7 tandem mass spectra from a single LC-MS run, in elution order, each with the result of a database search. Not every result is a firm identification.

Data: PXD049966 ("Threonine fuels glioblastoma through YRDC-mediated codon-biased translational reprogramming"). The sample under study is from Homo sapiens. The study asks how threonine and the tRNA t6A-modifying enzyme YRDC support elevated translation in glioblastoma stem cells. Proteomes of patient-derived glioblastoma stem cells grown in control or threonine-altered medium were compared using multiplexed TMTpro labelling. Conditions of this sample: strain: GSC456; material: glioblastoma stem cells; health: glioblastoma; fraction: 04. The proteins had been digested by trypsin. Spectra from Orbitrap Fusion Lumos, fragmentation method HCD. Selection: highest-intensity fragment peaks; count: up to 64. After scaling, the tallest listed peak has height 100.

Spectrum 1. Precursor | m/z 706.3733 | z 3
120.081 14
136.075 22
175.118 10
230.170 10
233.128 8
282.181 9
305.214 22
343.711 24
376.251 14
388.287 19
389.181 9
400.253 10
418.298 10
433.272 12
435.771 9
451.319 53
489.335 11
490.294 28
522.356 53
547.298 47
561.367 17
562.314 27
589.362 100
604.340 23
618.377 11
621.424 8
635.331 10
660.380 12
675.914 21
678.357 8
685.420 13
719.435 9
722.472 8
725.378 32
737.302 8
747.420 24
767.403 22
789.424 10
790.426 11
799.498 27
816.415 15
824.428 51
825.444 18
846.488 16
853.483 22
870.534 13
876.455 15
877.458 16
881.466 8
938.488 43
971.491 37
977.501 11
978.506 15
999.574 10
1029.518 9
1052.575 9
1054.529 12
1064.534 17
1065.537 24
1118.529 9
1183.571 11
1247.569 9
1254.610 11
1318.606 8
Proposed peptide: (+304.21)-QEYVGGLSTSEIPQFR selected as M+2 (prob. 99%)
Modifications: a TMTpro tag on the N-terminus | Measured neutral mass: 2116.098 Da (M+2 peak) | Order taken from the database: V4-G5, P13-F15
Annotation:
120.081 14 F immonium
136.075 22 Y immonium
175.118 10 y1
230.170 10 n/a
233.128 8 n/a
282.181 9 n/a
305.214 22 whole tag
343.711 24 n/a
376.251 14 n/a
388.287 19 n/a
389.181 9 n/a
400.253 10 n/a
418.298 10 n/a
433.272 12 b1
435.771 9 n/a
451.319 53 n/a
489.335 11 n/a
490.294 28 n/a
522.356 53 n/a
547.298 47 y4
561.367 17 n/a
562.314 27 b2
589.362 100 n/a
604.340 23 n/a
618.377 11 n/a
621.424 8 n/a
635.331 10 n/a
660.380 12 y5
675.914 21 n/a
678.357 8 n/a
685.420 13 n/a
719.435 9 n/a
722.472 8 n/a
725.378 32 b3
737.302 8 n/a
747.420 24 n/a
767.403 22 n/a
789.424 10 y6
790.426 11 y6 isotope
799.498 27 n/a
816.415 15 n/a
824.428 51 n/a
825.444 18 n/a
846.488 16 n/a
853.483 22 n/a
870.534 13 n/a
876.455 15 y7
877.458 16 y7 isotope
881.466 8 b5
938.488 43 b6
971.491 37 n/a
977.501 11 y8
978.506 15 y8 isotope
999.574 10 n/a
1029.518 9 n/a
1052.575 9 n/a
1054.529 12 n/a
1064.534 17 y9
1065.537 24 y9 isotope
1118.529 9 n/a
1183.571 11 n/a
1247.569 9 n/a
1254.610 11 n/a
1318.606 8 n/a

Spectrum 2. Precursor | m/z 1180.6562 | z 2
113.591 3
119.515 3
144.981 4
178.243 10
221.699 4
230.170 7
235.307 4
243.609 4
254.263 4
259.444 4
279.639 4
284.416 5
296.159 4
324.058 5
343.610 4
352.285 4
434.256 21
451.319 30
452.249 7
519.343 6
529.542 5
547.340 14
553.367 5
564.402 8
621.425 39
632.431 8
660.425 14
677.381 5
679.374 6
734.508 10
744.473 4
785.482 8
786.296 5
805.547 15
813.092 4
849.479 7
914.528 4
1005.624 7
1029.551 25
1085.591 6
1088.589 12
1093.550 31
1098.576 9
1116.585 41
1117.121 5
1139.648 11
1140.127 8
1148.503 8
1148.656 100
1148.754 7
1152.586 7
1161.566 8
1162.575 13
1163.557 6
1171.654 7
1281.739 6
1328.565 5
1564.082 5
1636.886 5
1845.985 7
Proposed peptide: (+304.21)-ELLM(+15.99)NGTSSTAEAIGLK(+304.21) selected as M+1 (prob. 99%)
Modifications: a TMTpro tag on the N-terminus, oxidation on M4 and a TMTpro tag on K17 | Measured neutral mass: 2359.298 Da (M+1 peak) | Order taken from the database: M4-T10, A11-E12
Annotation:
113.591 3 n/a
119.515 3 n/a
144.981 4 n/a
178.243 10 n/a
221.699 4 n/a
230.170 7 n/a
235.307 4 n/a
243.609 4 n/a
254.263 4 n/a
259.444 4 n/a
279.639 4 n/a
284.416 5 n/a
296.159 4 n/a
324.058 5 n/a
343.610 4 n/a
352.285 4 n/a
434.256 21 b1
451.319 30 y1
452.249 7 n/a
519.343 6 a2
529.542 5 n/a
547.340 14 b2
553.367 5 n/a
564.402 8 y2
621.425 39 y3
632.431 8 a3
660.425 14 b3
677.381 5 n/a
679.374 6 n/a
734.508 10 y4
744.473 4 n/a
785.482 8 n/a
786.296 5 n/a
805.547 15 y5
813.092 4 n/a
849.479 7 n/a
914.528 4 b6-CH4SO
1005.624 7 y7
1029.551 25 n/a
1085.591 6 n/a
1088.589 12 n/a
1093.550 31 n/a
1098.576 9 n/a
1116.585 41 n/a
1117.121 5 n/a
1139.648 11 n/a
1140.127 8 n/a
1148.503 8 n/a
1148.656 100 n/a
1148.754 7 n/a
1152.586 7 n/a
1161.566 8 n/a
1162.575 13 n/a
1163.557 6 n/a
1171.654 7 n/a
1281.739 6 n/a
1328.565 5 n/a
1564.082 5 n/a
1636.886 5 n/a
1845.985 7 n/a

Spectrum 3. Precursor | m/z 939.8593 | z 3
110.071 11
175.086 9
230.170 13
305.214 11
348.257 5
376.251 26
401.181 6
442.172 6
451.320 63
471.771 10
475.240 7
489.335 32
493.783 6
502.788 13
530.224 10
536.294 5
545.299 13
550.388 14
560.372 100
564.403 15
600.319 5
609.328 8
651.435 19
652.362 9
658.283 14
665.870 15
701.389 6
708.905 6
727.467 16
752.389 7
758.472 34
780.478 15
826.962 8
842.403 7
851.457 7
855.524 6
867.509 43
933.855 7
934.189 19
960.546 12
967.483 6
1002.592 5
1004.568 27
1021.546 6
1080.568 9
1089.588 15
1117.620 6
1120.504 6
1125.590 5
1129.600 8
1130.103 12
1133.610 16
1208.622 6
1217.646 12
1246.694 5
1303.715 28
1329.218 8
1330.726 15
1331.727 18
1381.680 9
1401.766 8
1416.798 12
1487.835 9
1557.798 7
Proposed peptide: (+304.21)-ALAPTW(+15.99)EQLALGLEHSETVK(+304.21) (prob. 90%)
Modifications: a TMTpro tag on the N-terminus, oxidation on W6 and a TMTpro tag on K20 | Mass error: -0.3 ppm | Measured neutral mass: 2816.556 Da | Order taken from the database: P4-T5
Annotation:
110.071 11 H immonium
175.086 9 n/a
230.170 13 n/a
305.214 11 whole tag
348.257 5 a1
376.251 26 b1
401.181 6 internal PTW(+15.99)
442.172 6 n/a
451.320 63 y1
471.771 10 n/a
475.240 7 n/a
489.335 32 b2
493.783 6 y6-H2O²⁺
502.788 13 y6²⁺
530.224 10 internal PTW(+15.99)E
536.294 5 n/a
545.299 13 n/a
550.388 14 y2
560.372 100 b3
564.403 15 n/a
600.319 5 n/a
609.328 8 n/a
651.435 19 y3
652.362 9 y9²⁺
658.283 14 internal PTW(+15.99)EQ
665.870 15 n/a
701.389 6 n/a
708.905 6 y10²⁺
727.467 16 n/a
752.389 7 n/a
758.472 34 b5
780.478 15 y4
826.962 8 n/a
842.403 7 n/a
851.457 7 n/a
855.524 6 n/a
867.509 43 y5
933.855 7 p-H2O³⁺
934.189 19 p-NH3³⁺
960.546 12 b6
967.483 6 n/a
1002.592 5 n/a
1004.568 27 y6
1021.546 6 y15-H2O²⁺
1080.568 9 n/a
1089.588 15 b7
1117.620 6 n/a
1120.504 6 n/a
1125.590 5 b18-H2O²⁺
1129.600 8 y17²⁺
1130.103 12 y17²⁺ isotope
1133.610 16 y7
1208.622 6 n/a
1217.646 12 b8
1246.694 5 y8
1303.715 28 y9
1329.218 8 n/a
1330.726 15 b9
1331.727 18 b9 isotope
1381.680 9 n/a
1401.766 8 b10
1416.798 12 y10
1487.835 9 y11
1557.798 7 n/a

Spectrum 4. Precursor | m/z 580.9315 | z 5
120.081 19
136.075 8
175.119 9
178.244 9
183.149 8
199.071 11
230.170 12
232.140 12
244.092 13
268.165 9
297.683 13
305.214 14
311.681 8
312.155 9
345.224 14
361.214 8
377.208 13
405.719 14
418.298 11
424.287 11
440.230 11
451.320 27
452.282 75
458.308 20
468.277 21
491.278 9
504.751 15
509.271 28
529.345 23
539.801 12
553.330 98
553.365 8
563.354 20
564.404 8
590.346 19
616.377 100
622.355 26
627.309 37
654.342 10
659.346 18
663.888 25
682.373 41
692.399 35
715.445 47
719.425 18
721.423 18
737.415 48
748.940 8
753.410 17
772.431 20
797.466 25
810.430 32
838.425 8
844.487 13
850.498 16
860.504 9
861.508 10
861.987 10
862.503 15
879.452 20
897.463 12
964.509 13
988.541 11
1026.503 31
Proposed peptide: (+304.21)-M(+15.99)GLVDQLVEPLGPGLK(+304.21)PPEER selected as M+2 (prob. 99%)
Modifications: a TMTpro tag on the N-terminus, oxidation on M1 and a TMTpro tag on K16 | Measured neutral mass: 2899.621 Da (M+2 peak) | Order taken from the database: M1-G2, D5-Q6, L7-V8, P13-K16, P17-E20
Annotation:
120.081 19 n/a
136.075 8 n/a
175.119 9 y1
178.244 9 n/a
183.149 8 n/a
199.071 11 n/a
230.170 12 n/a
232.140 12 n/a
244.092 13 n/a
268.165 9 n/a
297.683 13 n/a
305.214 14 whole tag
311.681 8 n/a
312.155 9 n/a
345.224 14 n/a
361.214 8 n/a
377.208 13 n/a
405.719 14 n/a
418.298 11 n/a
424.287 11 n/a
440.230 11 n/a
451.320 27 n/a
452.282 75 n/a
458.308 20 n/a
468.277 21 n/a
491.278 9 n/a
504.751 15 n/a
509.271 28 b2
529.345 23 n/a
539.801 12 n/a
553.330 98 n/a
553.365 8 n/a
563.354 20 n/a
564.404 8 n/a
590.346 19 n/a
616.377 100 n/a
622.355 26 b3
627.309 37 y5
654.342 10 n/a
659.346 18 n/a
663.888 25 y9²⁺
682.373 41 n/a
692.399 35 y10²⁺
715.445 47 n/a
719.425 18 n/a
721.423 18 b4
737.415 48 n/a
748.940 8 y11²⁺
753.410 17 n/a
772.431 20 n/a
797.466 25 y12²⁺
810.430 32 n/a
838.425 8 n/a
844.487 13 n/a
850.498 16 n/a
860.504 9 n/a
861.508 10 n/a
861.987 10 y13²⁺
862.503 15 n/a
879.452 20 n/a
897.463 12 n/a
964.509 13 b6
988.541 11 n/a
1026.503 31 n/a

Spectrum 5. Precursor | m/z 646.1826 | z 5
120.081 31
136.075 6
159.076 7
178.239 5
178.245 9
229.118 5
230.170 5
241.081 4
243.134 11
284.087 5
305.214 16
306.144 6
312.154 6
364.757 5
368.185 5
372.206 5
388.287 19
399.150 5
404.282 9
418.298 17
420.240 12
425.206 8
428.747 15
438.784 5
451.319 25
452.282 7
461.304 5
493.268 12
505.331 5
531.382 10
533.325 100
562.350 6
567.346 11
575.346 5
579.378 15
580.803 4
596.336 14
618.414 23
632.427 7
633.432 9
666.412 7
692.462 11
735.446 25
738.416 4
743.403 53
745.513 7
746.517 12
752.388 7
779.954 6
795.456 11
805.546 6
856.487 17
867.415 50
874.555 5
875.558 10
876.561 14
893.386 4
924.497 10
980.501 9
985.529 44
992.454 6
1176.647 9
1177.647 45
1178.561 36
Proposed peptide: (+304.21)-VYVEELK(+304.21)PTPEGDLEILLQK(+304.21) selected as M+1 (prob. 99%)
Modifications: a TMTpro tag on the N-terminus, a TMTpro tag on K7 and a TMTpro tag on K20 | Measured neutral mass: 3225.877 Da (M+1 peak) | Order taken from the database: L6-K7, P8-T9, P10-I16
Annotation:
120.081 31 n/a
136.075 6 Y immonium
159.076 7 n/a
178.239 5 n/a
178.245 9 n/a
229.118 5 n/a
230.170 5 n/a
241.081 4 n/a
243.134 11 n/a
284.087 5 n/a
305.214 16 whole tag
306.144 6 n/a
312.154 6 n/a
364.757 5 n/a
368.185 5 n/a
372.206 5 n/a
388.287 19 n/a
399.150 5 n/a
404.282 9 b1
418.298 17 n/a
420.240 12 n/a
425.206 8 n/a
428.747 15 n/a
438.784 5 n/a
451.319 25 y1
452.282 7 n/a
461.304 5 n/a
493.268 12 n/a
505.331 5 n/a
531.382 10 n/a
533.325 100 n/a
562.350 6 y2-NH3
567.346 11 b2
575.346 5 n/a
579.378 15 y2
580.803 4 n/a
596.336 14 n/a
618.414 23 n/a
632.427 7 n/a
633.432 9 n/a
666.412 7 b3
692.462 11 y3
735.446 25 b7²⁺
738.416 4 n/a
743.403 53 n/a
745.513 7 n/a
746.517 12 n/a
752.388 7 n/a
779.954 6 y11²⁺
795.456 11 b4
805.546 6 y4
856.487 17 n/a
867.415 50 n/a
874.555 5 n/a
875.558 10 n/a
876.561 14 n/a
893.386 4 n/a
924.497 10 b5
980.501 9 n/a
985.529 44 n/a
992.454 6 n/a
1176.647 9 n/a
1177.647 45 n/a
1178.561 36 n/a

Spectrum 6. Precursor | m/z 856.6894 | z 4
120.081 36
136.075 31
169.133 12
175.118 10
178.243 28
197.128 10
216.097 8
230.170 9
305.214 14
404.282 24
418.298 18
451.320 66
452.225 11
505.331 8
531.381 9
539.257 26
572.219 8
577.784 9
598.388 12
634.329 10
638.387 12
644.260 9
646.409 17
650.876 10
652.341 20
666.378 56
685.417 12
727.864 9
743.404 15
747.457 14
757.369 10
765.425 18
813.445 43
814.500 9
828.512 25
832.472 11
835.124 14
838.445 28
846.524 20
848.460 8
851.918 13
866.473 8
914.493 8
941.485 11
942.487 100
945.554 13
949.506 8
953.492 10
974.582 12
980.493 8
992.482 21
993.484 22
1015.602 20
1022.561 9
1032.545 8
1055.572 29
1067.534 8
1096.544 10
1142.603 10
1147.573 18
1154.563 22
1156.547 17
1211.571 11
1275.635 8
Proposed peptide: (+304.21)-LSFGEDNSPVILSGPPQSFSEEDSFK(+304.21) selected as M+2 (prob. 90%)
Modifications: a TMTpro tag on the N-terminus and a TMTpro tag on K26 | Measured neutral mass: 3422.728 Da (M+2 peak) | Order taken from the database: F3-D6, P9-D23
Annotation:
120.081 36 F immonium
136.075 31 n/a
169.133 12 n/a
175.118 10 n/a
178.243 28 n/a
197.128 10 n/a
216.097 8 n/a
230.170 9 n/a
305.214 14 whole tag
404.282 24 n/a
418.298 18 b1
451.320 66 y1
452.225 11 n/a
505.331 8 b2
531.381 9 n/a
539.257 26 n/a
572.219 8 n/a
577.784 9 n/a
598.388 12 y2
634.329 10 n/a
638.387 12 n/a
644.260 9 n/a
646.409 17 n/a
650.876 10 n/a
652.341 20 n/a
666.378 56 n/a
685.417 12 y3
727.864 9 n/a
743.404 15 n/a
747.457 14 n/a
757.369 10 n/a
765.425 18 n/a
813.445 43 n/a
814.500 9 n/a
828.512 25 n/a
832.472 11 n/a
835.124 14 n/a
838.445 28 n/a
846.524 20 n/a
848.460 8 n/a
851.918 13 n/a
866.473 8 n/a
914.493 8 n/a
941.485 11 n/a
942.487 100 n/a
945.554 13 n/a
949.506 8 n/a
953.492 10 b6
974.582 12 n/a
980.493 8 n/a
992.482 21 n/a
993.484 22 n/a
1015.602 20 n/a
1022.561 9 n/a
1032.545 8 n/a
1055.572 29 n/a
1067.534 8 b7
1096.544 10 n/a
1142.603 10 n/a
1147.573 18 n/a
1154.563 22 b8
1156.547 17 n/a
1211.571 11 n/a
1275.635 8 n/a

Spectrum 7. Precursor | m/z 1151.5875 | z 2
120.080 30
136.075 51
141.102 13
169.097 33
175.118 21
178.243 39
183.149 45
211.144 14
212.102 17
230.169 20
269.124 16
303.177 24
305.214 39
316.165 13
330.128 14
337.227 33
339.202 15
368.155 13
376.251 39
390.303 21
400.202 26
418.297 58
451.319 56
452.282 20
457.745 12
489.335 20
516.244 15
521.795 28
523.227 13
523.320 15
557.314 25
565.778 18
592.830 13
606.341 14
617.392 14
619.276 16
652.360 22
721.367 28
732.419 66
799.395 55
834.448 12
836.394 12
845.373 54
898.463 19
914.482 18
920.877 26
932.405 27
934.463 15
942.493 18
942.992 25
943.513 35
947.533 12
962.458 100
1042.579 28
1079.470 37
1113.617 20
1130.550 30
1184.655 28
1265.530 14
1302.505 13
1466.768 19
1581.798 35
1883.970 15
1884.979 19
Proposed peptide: (+304.21)-ATEN(+0.98)DIYNFFSPLNPVR (prob. 65%); something else (prob. 35%)
Measured neutral mass: 2301.160 Da
Annotation:
120.080 30 F immonium
136.075 51 Y immonium
141.102 13 n/a
169.097 33 n/a
175.118 21 y1
178.243 39 n/a
183.149 45 n/a
211.144 14 n/a
212.102 17 n/a
230.169 20 n/a
269.124 16 n/a
303.177 24 n/a
305.214 39 whole tag
316.165 13 n/a
330.128 14 n/a
337.227 33 n/a
339.202 15 n/a
368.155 13 n/a
376.251 39 b1
390.303 21 n/a
400.202 26 n/a
418.297 58 n/a
451.319 56 n/a
452.282 20 n/a
457.745 12 n/a
489.335 20 n/a
516.244 15 n/a
521.795 28 n/a
523.227 13 n/a
523.320 15 n/a
557.314 25 n/a
565.778 18 n/a
592.830 13 n/a
606.341 14 b3
617.392 14 n/a
619.276 16 n/a
652.360 22 n/a
721.367 28 b4
732.419 66 n/a
799.395 55 n/a
834.448 12 n/a
836.394 12 b5
845.373 54 n/a
898.463 19 n/a
914.482 18 n/a
920.877 26 n/a
932.405 27 n/a
934.463 15 n/a
942.493 18 n/a
942.992 25 n/a
943.513 35 n/a
947.533 12 n/a
962.458 100 n/a
1042.579 28 n/a
1079.470 37 n/a
1113.617 20 n/a
1130.550 30 n/a
1184.655 28 n/a
1265.530 14 n/a
1302.505 13 n/a
1466.768 19 y12
1581.798 35 y13
1883.970 15 n/a
1884.979 19 n/a